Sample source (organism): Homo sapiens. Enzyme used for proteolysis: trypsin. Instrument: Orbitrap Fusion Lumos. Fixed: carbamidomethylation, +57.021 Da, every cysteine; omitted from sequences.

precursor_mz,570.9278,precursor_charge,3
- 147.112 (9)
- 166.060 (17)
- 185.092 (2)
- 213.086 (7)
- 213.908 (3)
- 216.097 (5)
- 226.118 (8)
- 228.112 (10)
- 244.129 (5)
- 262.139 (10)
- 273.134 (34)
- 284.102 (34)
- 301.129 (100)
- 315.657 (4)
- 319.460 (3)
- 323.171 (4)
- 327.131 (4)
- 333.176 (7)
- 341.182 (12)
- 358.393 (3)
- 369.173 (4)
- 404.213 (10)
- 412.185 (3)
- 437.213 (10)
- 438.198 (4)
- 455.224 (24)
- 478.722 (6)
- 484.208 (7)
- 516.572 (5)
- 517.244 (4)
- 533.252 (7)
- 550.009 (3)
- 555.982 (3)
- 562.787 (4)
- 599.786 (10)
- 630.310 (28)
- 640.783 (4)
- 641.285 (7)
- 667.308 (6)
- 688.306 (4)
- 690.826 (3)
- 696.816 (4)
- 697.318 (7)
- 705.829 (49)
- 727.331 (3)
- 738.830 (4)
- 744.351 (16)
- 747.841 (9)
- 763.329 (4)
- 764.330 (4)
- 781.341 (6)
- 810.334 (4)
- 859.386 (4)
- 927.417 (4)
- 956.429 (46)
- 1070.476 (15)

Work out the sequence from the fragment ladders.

The precursor sits at m/z 570.9278 with charge 3+, so the neutral mass is 1709.762 Da.

We read the y series from the C-terminus, starting from water plus a proton (19.018):
y1 147.112: +128.094 = K
y2 262.139: +115.027 = D
y3 333.176: +71.037 = A
y4 404.213: +71.037 = A
y5 533.252: +129.039 = E
y6 630.310: +97.058 = P
y7 744.351: +114.041 = N
y8 859.386: +115.035 = D
y9 956.429: +97.043 = P
y10 1070.476: +114.047 = N
From the last y ion to the whole peptide (MH+): 640.29 = a gap (residues unknown)

What the steps support is <640.29>NPDNPEAADK; they leave the rest open.

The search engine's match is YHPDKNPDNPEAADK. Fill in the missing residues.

Gap 640.29 -> YHPDK (640.297)
Peptide mass: 1709.765 Da (calculated).

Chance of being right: 99%
Marked peaks: 147.112 [y1], 185.092 [internal-PD-CO], 213.086 [internal-PD], 244.129 [y2-H2O], 262.139 [y2], 273.134 [a2], 301.129 [b2], 315.657 [y6++], 327.131 [internal-NPD], 333.176 [y3], 341.182 [internal-PDK], 369.173 [b6-H2O++], 404.213 [y4], 412.185 [internal-NPEA], 455.224 [internal-PDKN], 478.722 [y9++], 516.572 [y14+++], 533.252 [y5], 599.786 [y11++], 630.310 [y6], 667.308 [internal-PDKNPD], 696.816 [y13-H2O++], 697.318 [y13-NH3++], 705.829 [y13++], 727.331 [y7-NH3], 744.351 [y7], 859.386 [y8], 956.429 [y9], 1070.476 [y10]